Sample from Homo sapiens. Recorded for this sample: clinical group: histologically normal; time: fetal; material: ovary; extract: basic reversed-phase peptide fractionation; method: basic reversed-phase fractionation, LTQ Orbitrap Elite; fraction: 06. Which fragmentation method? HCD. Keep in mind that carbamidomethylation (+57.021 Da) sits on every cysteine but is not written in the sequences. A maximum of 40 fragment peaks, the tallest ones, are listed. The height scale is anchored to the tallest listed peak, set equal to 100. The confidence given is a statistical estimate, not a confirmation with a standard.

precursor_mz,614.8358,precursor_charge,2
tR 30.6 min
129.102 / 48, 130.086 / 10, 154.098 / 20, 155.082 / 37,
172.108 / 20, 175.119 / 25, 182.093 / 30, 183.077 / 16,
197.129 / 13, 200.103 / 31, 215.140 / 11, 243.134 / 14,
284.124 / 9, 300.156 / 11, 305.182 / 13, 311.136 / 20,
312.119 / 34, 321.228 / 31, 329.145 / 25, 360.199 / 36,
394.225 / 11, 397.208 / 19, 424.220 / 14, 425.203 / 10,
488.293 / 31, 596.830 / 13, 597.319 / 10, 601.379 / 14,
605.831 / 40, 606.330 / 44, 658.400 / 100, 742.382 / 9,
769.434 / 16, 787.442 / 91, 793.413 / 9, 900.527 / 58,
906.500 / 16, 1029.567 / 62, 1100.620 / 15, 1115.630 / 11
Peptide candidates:
1) QAEIEGLKGQR (near certain)
Precursor error: -0.1 ppm | Matched intensity: 73% | Backbone bonds with an ion: 8 of 10 | Species: Homo sapiens | Measured neutral mass: 1227.657 Da | Stretches of unproven order: Q1-A2, G9-Q10
Interpreted peaks:
a2: 172.108
y1: 175.119
b2-H2O: 182.093
b2-NH3: 183.077
b2: 200.103
EI-CO internal: 215.140
EI internal: 243.134
IEG internal: 300.156
b3-H2O: 311.136
b3-NH3: 312.119
b3: 329.145
y3: 360.199
y7++: 394.225
b4-H2O: 424.220
b4-NH3: 425.203
y4: 488.293
y5: 601.379
prec-H2O++: 605.831
prec-H2O++ 13C: 606.330
y6: 658.400
y7-H2O: 769.434
y7: 787.442
y8: 900.527
y9: 1029.567